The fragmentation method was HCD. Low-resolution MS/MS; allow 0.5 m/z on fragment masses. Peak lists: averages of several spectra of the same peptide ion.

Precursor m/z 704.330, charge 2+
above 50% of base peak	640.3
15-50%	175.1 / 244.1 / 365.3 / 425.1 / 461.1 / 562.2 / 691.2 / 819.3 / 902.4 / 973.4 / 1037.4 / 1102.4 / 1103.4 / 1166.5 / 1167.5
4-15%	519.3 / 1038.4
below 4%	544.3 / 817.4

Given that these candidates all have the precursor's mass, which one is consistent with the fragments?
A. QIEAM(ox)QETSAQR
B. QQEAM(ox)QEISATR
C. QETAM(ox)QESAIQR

It's A: QIEAM(ox)QETSAQR. Ion matches (b and y): 9 for A, 2 for B and 2 for C.

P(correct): 99%
Labelled peaks:
175.1,y(1)
461.1,y(4)
562.2,y(5)
691.2,y(6)
819.3,y(7)
1037.4,y(9)
519.3,y(9)^2
1166.5,y(10)
640.3,y(11)^2
544.3,y(5)-H2O
425.1,b(4)-NH3
1038.4,y(9)+i
1167.5,y(10)+i